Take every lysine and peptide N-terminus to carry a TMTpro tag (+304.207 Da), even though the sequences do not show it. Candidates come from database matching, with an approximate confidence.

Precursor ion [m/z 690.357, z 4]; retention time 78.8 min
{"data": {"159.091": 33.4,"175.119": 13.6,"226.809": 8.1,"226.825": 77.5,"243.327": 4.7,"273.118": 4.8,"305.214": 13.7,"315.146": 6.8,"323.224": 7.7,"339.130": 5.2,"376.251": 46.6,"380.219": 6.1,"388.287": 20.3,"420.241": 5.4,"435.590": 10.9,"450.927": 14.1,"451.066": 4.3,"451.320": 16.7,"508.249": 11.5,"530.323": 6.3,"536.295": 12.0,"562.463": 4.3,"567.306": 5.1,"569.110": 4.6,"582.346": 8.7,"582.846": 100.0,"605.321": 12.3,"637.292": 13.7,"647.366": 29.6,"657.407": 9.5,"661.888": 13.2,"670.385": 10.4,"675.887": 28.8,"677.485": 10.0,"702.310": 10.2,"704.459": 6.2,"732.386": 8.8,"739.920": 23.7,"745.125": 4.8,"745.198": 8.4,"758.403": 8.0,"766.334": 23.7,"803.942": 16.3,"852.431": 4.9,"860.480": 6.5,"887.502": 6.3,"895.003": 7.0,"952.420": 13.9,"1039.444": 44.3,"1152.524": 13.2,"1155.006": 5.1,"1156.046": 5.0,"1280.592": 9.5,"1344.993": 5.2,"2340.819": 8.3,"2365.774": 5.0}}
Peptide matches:
  APGSDKWQQISWEEAFDR (0.99)
Calculated mass: 2757.4008 Da; Explained intensity: 54%; Bonds covered: 13 of 17; Neutral mass: 2757.399 Da; Residues the ladder does not order: P2-G3, S4-D5, A15-D17
Assignments: 159.091 = imm W, 175.119 = y1, 273.118 = y2-NH3, 305.214 = intact tag, 315.146 = int. WQ, 376.251 = b1, 508.249 = y4, 530.323 = b3, 582.846 = b6++, 637.292 = y5, 675.887 = b7++, 732.386 = b5, 739.920 = b8++, 766.334 = y6, 803.942 = b9++, 860.480 = b10++, 895.003 = b11-H2O++, 952.420 = y7, 1039.444 = y8, 1152.524 = y9, 1280.592 = y10

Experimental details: The digest was prepared with trypsin. Data were collected on Orbitrap Fusion Lumos.